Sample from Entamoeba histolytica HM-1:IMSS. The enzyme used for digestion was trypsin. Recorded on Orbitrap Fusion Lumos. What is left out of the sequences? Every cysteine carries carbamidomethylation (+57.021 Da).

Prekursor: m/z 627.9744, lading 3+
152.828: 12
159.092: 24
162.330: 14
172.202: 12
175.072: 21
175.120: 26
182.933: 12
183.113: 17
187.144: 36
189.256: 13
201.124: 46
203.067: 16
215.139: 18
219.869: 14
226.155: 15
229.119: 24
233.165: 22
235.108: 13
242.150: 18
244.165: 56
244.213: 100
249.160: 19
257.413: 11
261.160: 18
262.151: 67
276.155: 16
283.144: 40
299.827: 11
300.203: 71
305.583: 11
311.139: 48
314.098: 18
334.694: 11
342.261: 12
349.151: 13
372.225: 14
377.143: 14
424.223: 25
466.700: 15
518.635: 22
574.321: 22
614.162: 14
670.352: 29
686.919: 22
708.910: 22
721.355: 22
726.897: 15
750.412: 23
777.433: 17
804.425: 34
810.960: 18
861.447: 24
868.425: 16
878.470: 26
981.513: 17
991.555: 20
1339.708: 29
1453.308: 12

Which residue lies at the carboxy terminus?
The residue is lysine (K).

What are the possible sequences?
FYIFNDTLFM[Oxidation]TTQPK (high, 99%)

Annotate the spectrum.
244.165 y2; 311.139 b2; 283.144 a2; 804.425 y7-CH4SO; 424.223 b3; 574.321 y5; 721.355 y6; 981.513 y8; 868.425 y7; 226.155 y2-H2O; 372.225 y3

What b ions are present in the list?
b2 and b3.

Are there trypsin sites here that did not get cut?
None were missed.

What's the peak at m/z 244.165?
Ion y2 is the peak at m/z 244.165: the last 2 residues (PK), charge 1+.

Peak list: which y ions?
y2, y3, y5, y6, y7 and y8.